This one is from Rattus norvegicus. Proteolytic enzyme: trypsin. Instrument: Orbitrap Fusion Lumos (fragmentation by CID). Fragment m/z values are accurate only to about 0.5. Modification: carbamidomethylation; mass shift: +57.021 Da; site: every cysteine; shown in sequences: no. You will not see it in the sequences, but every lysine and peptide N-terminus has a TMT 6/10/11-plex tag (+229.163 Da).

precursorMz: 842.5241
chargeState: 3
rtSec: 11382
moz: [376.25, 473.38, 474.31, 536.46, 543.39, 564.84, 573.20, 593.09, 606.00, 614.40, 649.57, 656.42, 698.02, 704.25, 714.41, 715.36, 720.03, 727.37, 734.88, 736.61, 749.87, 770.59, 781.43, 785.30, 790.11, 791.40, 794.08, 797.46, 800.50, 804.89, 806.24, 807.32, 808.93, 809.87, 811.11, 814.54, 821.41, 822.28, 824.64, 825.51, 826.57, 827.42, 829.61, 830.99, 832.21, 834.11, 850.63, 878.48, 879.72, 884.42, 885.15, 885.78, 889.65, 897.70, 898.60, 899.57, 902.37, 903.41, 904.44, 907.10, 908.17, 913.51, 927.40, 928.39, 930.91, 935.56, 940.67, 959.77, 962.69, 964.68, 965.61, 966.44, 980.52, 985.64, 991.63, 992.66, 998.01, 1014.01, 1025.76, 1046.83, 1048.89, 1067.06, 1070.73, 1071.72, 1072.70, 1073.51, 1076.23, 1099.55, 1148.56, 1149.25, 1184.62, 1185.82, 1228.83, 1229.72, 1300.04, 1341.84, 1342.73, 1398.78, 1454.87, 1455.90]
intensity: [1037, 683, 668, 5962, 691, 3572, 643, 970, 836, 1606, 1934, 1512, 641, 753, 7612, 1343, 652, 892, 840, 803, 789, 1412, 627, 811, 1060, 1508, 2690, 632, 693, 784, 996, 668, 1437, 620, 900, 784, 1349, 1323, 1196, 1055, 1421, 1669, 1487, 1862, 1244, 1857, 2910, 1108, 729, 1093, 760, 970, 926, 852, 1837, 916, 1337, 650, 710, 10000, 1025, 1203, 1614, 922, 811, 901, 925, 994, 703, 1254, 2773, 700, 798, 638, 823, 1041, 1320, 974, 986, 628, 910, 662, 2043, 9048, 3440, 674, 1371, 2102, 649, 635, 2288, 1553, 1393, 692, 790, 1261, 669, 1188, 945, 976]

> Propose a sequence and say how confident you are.
VTILNGASQDLIPQLKK
Confidence: 0.99

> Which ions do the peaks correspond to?
376.25 = y1, 536.46 = y5 2+, 543.39 = b3, 593.09 = y6 2+, 606.00 = b10-H2O 2+, 649.57 = y7 2+, 656.42 = b4, 698.02 = y8-H2O 2+, 770.59 = b5, 814.54 = y10 2+, 827.42 = b6, 829.61 = y3-NH3, 878.48 = y12 2+, 898.60 = b7, 899.57 = b7 13C, 935.56 = y13 2+, 985.64 = b8, 1048.89 = y15 2+, 1071.72 = y5, 1072.70 = y5 13C, 1099.55 = y16 2+, 1184.62 = y6, 1228.83 = b10, 1229.72 = b10 13C, 1341.84 = b11, 1342.73 = b11 13C, 1454.87 = b12, 1455.90 = b12 13C

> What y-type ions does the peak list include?
y1, y5, y6, y7, y10, y12, y13, y15 and y16.